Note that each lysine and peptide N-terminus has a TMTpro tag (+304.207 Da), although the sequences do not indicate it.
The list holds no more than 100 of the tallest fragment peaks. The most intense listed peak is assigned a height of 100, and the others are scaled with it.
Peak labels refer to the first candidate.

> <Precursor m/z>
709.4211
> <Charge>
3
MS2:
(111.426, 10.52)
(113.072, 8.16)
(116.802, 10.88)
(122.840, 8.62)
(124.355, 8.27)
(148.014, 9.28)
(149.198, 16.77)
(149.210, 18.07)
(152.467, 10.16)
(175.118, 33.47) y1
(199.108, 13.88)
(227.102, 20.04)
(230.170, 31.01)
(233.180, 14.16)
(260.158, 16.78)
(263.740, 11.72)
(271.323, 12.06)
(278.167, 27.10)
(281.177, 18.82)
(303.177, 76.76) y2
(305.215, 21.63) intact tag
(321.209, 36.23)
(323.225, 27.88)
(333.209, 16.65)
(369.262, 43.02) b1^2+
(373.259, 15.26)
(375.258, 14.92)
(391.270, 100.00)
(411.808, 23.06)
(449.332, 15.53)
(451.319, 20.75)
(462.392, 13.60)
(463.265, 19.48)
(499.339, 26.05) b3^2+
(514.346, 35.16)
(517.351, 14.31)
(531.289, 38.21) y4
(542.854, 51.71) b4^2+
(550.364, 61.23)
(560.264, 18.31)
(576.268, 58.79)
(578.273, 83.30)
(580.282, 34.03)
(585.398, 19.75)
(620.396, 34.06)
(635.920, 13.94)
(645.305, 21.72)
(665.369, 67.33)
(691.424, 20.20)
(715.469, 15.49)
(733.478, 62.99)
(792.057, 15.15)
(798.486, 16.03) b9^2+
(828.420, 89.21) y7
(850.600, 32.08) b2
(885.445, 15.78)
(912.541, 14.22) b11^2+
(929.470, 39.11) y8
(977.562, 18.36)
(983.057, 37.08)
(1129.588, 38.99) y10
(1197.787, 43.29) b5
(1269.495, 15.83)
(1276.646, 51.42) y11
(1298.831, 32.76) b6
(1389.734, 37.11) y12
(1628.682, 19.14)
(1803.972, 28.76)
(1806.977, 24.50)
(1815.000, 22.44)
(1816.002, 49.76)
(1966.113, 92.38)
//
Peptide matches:
  KLFSLTPAEVEQR: confident
Mods: only the fixed ones | Monoisotopic mass: 2125.2392 Da | Error: +1.1 ppm | Bonds covered: 9 of 12 | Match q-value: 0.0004 | From protein: Sorting nexin-17 (Snx17, Q8BVL3) | Location: 63-75 | Measured neutral mass: 2125.241 Da

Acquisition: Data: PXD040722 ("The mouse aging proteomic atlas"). Biological source: Mus musculus. Sample conditions: strain: C57BL/6J; genotype: wild type; mixed in run: ages 6, 15, 24 and 30 months. enzyme=trypsin. Note that the instrument was Orbitrap Fusion Lumos.